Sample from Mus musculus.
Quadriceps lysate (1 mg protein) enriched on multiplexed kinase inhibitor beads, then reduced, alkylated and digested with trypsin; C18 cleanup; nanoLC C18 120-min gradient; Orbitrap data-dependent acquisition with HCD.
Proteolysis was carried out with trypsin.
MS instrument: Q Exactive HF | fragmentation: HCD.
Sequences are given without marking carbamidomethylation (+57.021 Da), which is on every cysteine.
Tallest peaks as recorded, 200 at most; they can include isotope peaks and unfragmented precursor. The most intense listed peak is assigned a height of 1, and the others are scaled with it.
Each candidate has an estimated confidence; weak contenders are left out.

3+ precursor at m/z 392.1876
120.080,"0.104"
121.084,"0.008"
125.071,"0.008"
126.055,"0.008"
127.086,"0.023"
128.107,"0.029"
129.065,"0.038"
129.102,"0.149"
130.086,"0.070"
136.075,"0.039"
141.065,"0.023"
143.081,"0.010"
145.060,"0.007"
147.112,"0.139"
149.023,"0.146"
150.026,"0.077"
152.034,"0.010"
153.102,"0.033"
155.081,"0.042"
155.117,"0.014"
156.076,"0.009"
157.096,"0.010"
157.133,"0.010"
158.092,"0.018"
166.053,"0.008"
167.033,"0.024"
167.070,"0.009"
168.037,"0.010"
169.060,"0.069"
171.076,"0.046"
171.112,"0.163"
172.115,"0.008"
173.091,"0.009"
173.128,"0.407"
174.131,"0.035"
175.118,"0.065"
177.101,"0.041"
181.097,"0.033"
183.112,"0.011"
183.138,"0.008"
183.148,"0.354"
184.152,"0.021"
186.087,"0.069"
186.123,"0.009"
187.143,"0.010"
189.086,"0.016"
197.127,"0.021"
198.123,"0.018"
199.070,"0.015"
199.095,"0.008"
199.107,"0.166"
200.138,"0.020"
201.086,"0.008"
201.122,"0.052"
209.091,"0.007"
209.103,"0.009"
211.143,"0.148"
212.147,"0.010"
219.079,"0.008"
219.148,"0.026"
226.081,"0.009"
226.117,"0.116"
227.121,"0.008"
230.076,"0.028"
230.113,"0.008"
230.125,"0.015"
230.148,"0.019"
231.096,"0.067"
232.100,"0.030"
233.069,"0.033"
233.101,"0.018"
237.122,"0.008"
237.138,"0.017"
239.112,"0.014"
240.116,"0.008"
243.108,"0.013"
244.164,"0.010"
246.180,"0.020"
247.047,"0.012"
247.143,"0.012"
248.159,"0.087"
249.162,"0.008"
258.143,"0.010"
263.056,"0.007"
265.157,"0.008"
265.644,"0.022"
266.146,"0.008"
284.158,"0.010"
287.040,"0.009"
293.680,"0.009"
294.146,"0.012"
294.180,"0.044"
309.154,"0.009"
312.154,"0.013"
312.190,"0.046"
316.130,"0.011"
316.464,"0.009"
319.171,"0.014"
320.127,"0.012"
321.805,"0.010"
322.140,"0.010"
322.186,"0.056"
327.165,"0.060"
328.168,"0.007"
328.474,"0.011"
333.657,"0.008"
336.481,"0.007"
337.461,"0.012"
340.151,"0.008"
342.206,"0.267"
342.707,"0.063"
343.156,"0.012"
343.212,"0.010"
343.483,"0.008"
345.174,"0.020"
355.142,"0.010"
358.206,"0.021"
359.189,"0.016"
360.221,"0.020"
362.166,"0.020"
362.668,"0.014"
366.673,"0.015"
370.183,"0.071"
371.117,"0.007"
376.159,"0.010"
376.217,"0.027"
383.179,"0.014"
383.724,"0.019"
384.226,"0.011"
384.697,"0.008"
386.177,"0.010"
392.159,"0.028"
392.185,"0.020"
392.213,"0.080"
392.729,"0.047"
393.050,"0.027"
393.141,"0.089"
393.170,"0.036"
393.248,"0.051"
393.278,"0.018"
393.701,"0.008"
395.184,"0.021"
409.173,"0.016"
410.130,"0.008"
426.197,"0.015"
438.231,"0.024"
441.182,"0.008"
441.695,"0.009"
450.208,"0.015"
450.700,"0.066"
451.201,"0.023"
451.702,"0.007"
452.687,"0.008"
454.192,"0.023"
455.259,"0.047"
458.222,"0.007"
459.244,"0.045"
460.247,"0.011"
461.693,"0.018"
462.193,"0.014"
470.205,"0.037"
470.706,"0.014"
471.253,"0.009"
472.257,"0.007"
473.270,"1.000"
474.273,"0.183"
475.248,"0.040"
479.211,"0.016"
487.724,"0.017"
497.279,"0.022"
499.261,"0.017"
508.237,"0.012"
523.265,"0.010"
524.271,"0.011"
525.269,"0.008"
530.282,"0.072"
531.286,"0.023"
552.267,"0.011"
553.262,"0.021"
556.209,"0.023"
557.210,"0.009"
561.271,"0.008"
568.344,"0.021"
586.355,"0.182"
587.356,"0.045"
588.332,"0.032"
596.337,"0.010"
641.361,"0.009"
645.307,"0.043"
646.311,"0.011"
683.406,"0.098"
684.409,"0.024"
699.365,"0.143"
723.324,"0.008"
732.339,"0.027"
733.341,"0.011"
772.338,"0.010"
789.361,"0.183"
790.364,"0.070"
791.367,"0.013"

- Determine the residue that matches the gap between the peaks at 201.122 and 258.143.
  The separation is 57.021, consistent with glycine (G) at residue mass 57.021.

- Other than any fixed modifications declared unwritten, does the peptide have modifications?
  No, none.

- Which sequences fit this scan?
  1) TVGQGSDAHFR | 0.99

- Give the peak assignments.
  {"173.128": "a(2)", "789.361": "y(7)", "120.080": "immonium F", "530.282": "y(4)", "790.364": "y(7) M+1", "450.700": "y(8)-NH3++", "175.118": "y(1)", "322.186": "y(2)", "201.122": "b(2)", "459.244": "y(3)", "645.307": "y(5)", "174.131": "a(2) M+1", "732.339": "y(6)", "531.286": "y(4) M+1", "451.201": "y(8)-NH3++ M+1", "265.644": "y(4)++", "395.184": "y(7)++", "230.148": "a(3)", "158.092": "y(1)-NH3", "487.724": "y(9)++", "479.211": "y(9)-NH3++", "230.125": "y(3)++", "450.208": "y(8)-H2O++", "366.673": "y(6)++", "426.197": "b(5)-NH3", "791.367": "y(7) M+2", "243.108": "internal-GQG", "646.311": "y(5) M+1", "183.112": "b(2)-H2O", "460.247": "y(3) M+1", "733.341": "y(6) M+1", "386.177": "y(7)-H2O++", "772.338": "y(7)-NH3", "258.143": "b(3)", "266.146": "y(4)++ M+1", "121.084": "immonium F M+1", "451.702": "y(8)-NH3++ M+2"}

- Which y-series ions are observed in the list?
  y1, y2, y3, y4, y5, y6, y7 and y9.

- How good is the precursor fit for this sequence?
  A theoretical m/z of 392.1915 puts the error at -10.0 ppm.